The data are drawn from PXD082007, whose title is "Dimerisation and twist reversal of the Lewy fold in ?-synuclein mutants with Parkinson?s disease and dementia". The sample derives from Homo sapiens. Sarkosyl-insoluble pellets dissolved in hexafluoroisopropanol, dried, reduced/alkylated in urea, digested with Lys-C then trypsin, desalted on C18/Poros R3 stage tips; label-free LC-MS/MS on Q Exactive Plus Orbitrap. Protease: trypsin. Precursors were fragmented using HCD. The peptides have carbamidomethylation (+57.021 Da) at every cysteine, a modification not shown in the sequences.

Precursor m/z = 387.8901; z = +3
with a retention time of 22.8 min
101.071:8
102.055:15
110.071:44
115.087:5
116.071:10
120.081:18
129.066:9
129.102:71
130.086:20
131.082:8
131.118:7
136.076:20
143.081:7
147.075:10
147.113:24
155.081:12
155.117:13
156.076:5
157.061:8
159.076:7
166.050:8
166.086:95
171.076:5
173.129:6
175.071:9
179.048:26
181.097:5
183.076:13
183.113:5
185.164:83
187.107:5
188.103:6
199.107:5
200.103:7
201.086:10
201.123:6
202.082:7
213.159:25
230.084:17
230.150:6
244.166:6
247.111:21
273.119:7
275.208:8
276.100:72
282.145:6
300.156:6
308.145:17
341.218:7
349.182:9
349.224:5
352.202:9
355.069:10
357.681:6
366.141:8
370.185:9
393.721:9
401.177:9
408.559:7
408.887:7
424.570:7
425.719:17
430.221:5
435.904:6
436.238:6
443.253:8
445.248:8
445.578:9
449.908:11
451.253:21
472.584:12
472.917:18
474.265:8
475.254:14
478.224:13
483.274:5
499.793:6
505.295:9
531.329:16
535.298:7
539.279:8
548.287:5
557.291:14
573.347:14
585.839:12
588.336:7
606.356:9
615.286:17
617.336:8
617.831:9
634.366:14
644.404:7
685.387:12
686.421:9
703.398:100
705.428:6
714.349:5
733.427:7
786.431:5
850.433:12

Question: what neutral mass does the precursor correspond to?
Result 1160.648 Da; calc: (m/z − 1.00728) × 3.

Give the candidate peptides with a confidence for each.
  VIVM[Oxidation]PTTKEK (0.98)

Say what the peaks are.
102.055 → imm. E
129.102 → y1-H2O
130.086 → y1-NH3
147.113 → y1
185.164 → a2
213.159 → b2
282.145 → int(PTT-H2O)
300.156 → int(PTT)
352.202 → y6 2+
393.721 → y7-CH4SO 2+
425.719 → y7 2+
443.253 → y8-CH4SO 2+
475.254 → y8 2+
505.295 → y4
557.291 → int(PTTKE)
588.336 → y5-H2O
685.387 → y6-H2O
703.398 → y6
786.431 → y7-CH4SO
850.433 → y7